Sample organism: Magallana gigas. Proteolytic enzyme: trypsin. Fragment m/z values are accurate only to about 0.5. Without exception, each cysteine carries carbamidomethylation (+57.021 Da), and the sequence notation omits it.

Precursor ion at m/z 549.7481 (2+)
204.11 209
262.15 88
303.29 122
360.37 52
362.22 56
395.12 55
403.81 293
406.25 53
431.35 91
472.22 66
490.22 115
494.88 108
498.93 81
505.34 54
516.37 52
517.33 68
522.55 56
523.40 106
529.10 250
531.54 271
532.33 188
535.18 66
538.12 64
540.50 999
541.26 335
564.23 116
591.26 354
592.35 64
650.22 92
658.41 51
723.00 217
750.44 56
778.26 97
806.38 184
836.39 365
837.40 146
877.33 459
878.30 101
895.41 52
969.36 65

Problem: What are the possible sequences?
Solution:
* EYSQCQVGK (0.99)

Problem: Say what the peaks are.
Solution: 204.11 [y2]; 303.29 [y3]; 360.37 [y6++]; 362.22 [b3-H2O]; 403.81 [y7++]; 431.35 [y4]; 490.22 [b4-H2O]; 540.50 [precursor-H2O++]; 591.26 [y5]; 592.35 [y5 isotope]; 650.22 [b5-H2O]; 778.26 [b6-H2O]; 806.38 [y7]; 877.33 [b7-H2O]; 895.41 [b7]; 969.36 [y8]

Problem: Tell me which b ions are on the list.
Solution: b7.